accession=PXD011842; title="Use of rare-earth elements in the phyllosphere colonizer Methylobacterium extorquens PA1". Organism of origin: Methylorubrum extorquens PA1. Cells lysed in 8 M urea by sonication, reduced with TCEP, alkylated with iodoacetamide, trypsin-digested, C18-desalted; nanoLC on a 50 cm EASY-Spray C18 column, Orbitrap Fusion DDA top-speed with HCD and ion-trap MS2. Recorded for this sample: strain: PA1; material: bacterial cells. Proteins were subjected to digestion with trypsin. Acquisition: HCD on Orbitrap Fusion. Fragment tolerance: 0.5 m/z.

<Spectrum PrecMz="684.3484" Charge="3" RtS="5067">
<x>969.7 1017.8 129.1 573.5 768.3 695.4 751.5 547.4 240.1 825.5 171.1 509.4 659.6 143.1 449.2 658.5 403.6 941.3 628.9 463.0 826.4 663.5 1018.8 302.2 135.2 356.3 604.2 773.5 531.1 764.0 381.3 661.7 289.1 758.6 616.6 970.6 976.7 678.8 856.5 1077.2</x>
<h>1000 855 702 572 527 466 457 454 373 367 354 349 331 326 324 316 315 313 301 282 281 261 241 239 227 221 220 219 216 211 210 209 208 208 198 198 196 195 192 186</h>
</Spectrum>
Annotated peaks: 658.5 y6, 773.5 y7, 1017.8 y9, 509.4 y9(2+), 573.5 y10(2+), 768.3 y13(2+), 825.5 y14(2+), 604.2 y15(3+), 941.3 y16(2+), 969.7 y17(2+), 171.1 b2, 143.1 a2, 678.8 prec-H2O(3+), 1018.8 y9 iso1
Possible sequences:
- LGAC(cam)DFIEKPFDGEALLR: 90%
Modifications: carbamidomethylation on C4 | Chemical formula: C92H143N23O28S | Mass error: +2.0 ppm | Backbone bonds with an ion: 9 of 17 | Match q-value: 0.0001 | Measured neutral mass: 2050.023 Da | Residues whose order the peaks leave open: F6-E8, P10-F11, G13-R18